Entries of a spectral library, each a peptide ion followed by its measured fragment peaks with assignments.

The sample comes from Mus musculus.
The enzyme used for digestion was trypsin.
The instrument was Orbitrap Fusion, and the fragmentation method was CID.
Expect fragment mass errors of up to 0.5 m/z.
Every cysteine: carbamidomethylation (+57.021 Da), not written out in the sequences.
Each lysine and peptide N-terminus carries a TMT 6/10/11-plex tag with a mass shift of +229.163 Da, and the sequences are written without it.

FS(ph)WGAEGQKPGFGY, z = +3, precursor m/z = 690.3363
BEGIN PEAKS
376.2 = 5
377.3 = 1
449.7 = 2
466.9 = 1
473.5 = 2
491.5 = 1
521.0 = 2
522.5 = 1
533.4 = 1
540.2 = 48 = y_5
541.5 = 10 = y_8^2+
578.4 = 3
598.6 = 4
599.5 = 1
600.4 = 1
605.4 = 2
606.3 = 2 = y_9^2+
611.3 = 2
615.5 = 2
632.4 = 2
637.3 = 1
644.4 = 1
651.8 = 5
654.3 = 2
655.3 = 2
657.9 = 7
660.8 = 2
661.5 = 2
665.5 = 2
666.1 = 3
666.9 = 1
668.9 = 2
670.8 = 1
675.5 = 3
678.2 = 3
678.9 = 2
680.6 = 2
701.5 = 2
716.4 = 7 = b_9-98^2+
723.3 = 3
724.5 = 3
725.9 = 2
735.9 = 2
747.0 = 1
751.1 = 2
757.0 = 2
758.5 = 3
759.4 = 2
765.4 = 100 = b_9^2+
766.4 = 5
767.1 = 2
768.5 = 2
780.6 = 2
781.3 = 2
782.2 = 1
789.0 = 2
790.1 = 1
838.5 = 5
858.0 = 2
867.1 = 1
897.4 = 3 = y_6
915.7 = 4
916.4 = 3
987.4 = 1
END PEAKS
Probability: 95%